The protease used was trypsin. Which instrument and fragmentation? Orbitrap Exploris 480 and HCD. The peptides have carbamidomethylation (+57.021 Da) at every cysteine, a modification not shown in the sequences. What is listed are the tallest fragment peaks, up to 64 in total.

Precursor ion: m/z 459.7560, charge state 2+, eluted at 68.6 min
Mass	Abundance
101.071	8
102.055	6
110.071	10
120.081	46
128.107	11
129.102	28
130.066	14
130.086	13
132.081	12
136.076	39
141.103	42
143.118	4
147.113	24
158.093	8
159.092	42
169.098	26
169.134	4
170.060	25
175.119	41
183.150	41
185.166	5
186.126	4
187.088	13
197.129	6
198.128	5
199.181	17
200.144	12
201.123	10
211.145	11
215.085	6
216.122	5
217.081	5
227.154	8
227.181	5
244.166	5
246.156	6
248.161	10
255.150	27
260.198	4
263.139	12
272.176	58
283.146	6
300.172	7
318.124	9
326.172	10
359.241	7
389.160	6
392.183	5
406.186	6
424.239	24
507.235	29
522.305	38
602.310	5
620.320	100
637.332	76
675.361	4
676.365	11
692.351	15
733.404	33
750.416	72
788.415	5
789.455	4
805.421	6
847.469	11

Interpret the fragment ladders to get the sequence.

With a charge of 2+, the precursor at m/z 459.7560 amounts to 917.497 Da as a neutral molecule.

From a start of water plus a proton (19.018), the y ions read from the C-terminal end:
y1 175.119: +156.101 = R
y2 246.156: +71.037 = A
y3 359.241: +113.085 = L/I
y4 522.305: +163.064 = Y
y5 637.332: +115.027 = D
y6 750.416: +113.084 = L/I
y7 847.469: +97.053 = P
The whole peptide (MH+) lies 71.04 above the last y ion, matching A

Matched to APLDYLAR, 917.497 Da calc. Note that the steps do not separate L from I.

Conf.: 0.99
Assigned peaks:
136.076	imm. Y
141.103	a2
158.093	y1-NH3
169.098	b2
175.119	y1
246.156	y2
326.172	internal-PLD
359.241	y3
392.183	internal-LDY
424.239	y7^2
522.305	y4
637.332	y5
750.416	y6
847.469	y7
Probably mixed in: WILTACR (2+), giving b2 300.172, y3 406.186, y4 507.235, y5 620.320, y6 733.404